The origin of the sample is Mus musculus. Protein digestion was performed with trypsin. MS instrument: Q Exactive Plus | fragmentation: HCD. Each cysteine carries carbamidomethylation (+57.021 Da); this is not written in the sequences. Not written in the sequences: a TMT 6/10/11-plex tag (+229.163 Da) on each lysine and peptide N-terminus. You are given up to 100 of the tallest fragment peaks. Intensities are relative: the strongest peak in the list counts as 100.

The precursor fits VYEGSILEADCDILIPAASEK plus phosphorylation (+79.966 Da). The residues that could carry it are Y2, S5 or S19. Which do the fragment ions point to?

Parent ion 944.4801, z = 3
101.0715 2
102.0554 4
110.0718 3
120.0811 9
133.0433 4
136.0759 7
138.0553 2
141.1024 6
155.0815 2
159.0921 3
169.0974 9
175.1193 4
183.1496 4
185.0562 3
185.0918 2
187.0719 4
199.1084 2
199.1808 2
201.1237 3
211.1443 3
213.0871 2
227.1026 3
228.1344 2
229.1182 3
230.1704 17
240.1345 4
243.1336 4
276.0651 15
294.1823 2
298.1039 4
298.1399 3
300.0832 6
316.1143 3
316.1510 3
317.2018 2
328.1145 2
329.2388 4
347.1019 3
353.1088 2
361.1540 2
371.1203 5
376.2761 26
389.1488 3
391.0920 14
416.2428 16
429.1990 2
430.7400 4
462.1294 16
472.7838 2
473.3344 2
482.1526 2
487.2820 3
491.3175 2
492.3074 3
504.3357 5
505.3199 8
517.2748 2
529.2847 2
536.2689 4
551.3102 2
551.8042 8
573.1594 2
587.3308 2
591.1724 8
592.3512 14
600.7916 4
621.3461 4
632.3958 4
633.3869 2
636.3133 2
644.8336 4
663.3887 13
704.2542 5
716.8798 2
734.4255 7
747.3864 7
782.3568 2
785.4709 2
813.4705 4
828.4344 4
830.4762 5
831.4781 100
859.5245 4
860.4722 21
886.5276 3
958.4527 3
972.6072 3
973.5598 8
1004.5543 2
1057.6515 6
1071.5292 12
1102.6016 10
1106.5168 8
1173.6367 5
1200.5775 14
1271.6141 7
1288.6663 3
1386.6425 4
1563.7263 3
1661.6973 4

The ion evidence from b2+ at 492.3074 and b3+ at 621.3461 matches a modified S5 and not a modification on Y2. The evidence from y6++ at 416.2428, y6+ at 831.4781 and b8+ at 1200.5775 fits S5 and not S19. Site: S5. Peptide: VYEGS(+79.97)ILEADCDILIPAASEK.

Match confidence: 99%
Ions assigned: 102.0554 -> imm(E), 133.0433 -> imm(C(cam)), 136.0759 -> imm(Y), 141.1024 -> int. PA-CO, 169.0974 -> int. PA, 183.1496 -> int. IP-CO, 187.0719 -> int. EG, 201.1237 -> int. DI-CO, 211.1443 -> int. IP, 229.1182 -> int. DI, 230.1704 -> cleaved tag, 240.1345 -> int. PAA, 243.1336 -> int. LE, 276.0651 -> int. DC, 298.1039 -> int. EAD-H2O, 316.1143 -> int. EAD, 329.2388 -> b1+, 347.1019 -> int. ADC, 376.2761 -> y1+, 389.1488 -> int. CDI, 391.0920 -> int. DCD, 416.2428 -> y6++, 429.1990 -> int. LEAD, 462.1294 -> int. ADCD, 472.7838 -> y7++, 492.3074 -> b2+, 505.3199 -> y2+, 592.3512 -> y3+, 621.3461 -> b3+, 663.3887 -> y4+, 734.4255 -> y5+, 747.3864 -> b5-H3PO4+, 813.4705 -> y6-H2O+, 831.4781 -> y6+, 860.4722 -> b6-H3PO4+, 958.4527 -> b6+, 973.5598 -> b7-H3PO4+, 1057.6515 -> y8+, 1071.5292 -> b7+, 1102.6016 -> b8-H3PO4+, 1173.6367 -> b9-H3PO4+, 1200.5775 -> b8+, 1271.6141 -> b9+, 1288.6663 -> b10-H3PO4+, 1386.6425 -> b10+, 1563.7263 -> b12-H3PO4+, 1661.6973 -> b12+